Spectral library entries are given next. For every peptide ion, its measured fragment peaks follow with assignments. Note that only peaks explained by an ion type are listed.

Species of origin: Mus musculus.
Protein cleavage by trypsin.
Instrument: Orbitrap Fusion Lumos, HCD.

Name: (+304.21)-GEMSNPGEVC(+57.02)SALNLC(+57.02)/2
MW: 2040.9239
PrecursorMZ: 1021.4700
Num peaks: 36
155.082 5 int(PG)
179.049 23 y1
200.139 12 int(LN-CO)
228.134 15 int(LN)
230.059 3 int(C(+57.02)S-H2O)
248.070 3 int(C(+57.02)S)
260.107 2 int(VC(+57.02))
284.124 27 int(PGE)
292.133 13 y2
299.171 2 int(ALN)
301.097 7 int(C(+57.02)SA-H2O)
305.214 3 cleaved tag
319.107 9 int(C(+57.02)SA)
341.218 3 int(LNL)
362.236 3 b1
383.193 7 int(PGEV)
389.150 4 y3-NH3
406.175 2 y3
432.191 2 int(C(+57.02)SAL)
463.283 3 a2
491.279 14 b2
543.224 4 int(PGEVC(+57.02))
594.328 3 a3
622.319 15 b3
681.356 4 a4
691.340 4 b4-H2O
709.352 18 b4
795.399 11 a5
805.385 10 b5-H2O
806.366 3 b5-NH3
823.395 100 b5
977.468 8 b7
1078.516 6 a8
1106.511 32 b8
1177.587 2 a9
1205.579 10 b9
Confidence: 0.99

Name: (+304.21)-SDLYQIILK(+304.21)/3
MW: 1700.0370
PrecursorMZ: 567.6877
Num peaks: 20
101.071 12 Q immonium
136.076 84 Y immonium
199.181 6 int(II-CO)
227.176 2 int(II)
282.704 3 y2(2+)
292.129 14 int(YQ)
305.214 9 cleaved tag
392.244 3 b1
451.320 68 y1
507.274 33 b2
564.404 79 y2
592.363 3 a3
620.358 100 b3
677.489 35 y3
755.425 7 a4
783.422 43 b4
790.575 7 y4
883.485 5 a5
911.479 55 b5
1024.565 9 b6
Confidence: 0.99

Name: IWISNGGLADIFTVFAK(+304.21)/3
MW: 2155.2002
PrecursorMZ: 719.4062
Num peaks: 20
120.081 62 F immonium
159.092 8 W immonium
173.128 11 int(IS-CO)
201.123 11 int(IS)
228.134 6 int(GGL)
229.119 4 int(DI)
272.176 21 a2
300.171 40 b2
305.215 15 cleaved tag
413.255 4 b3
451.320 90 y1
522.357 100 y2
669.426 63 y3
711.343 10 b7-NH3
768.497 9 y4
824.429 6 b8-NH3
841.455 5 b8
869.542 6 y5
1010.492 4 b10-NH3
1027.522 16 b10
Confidence: 0.99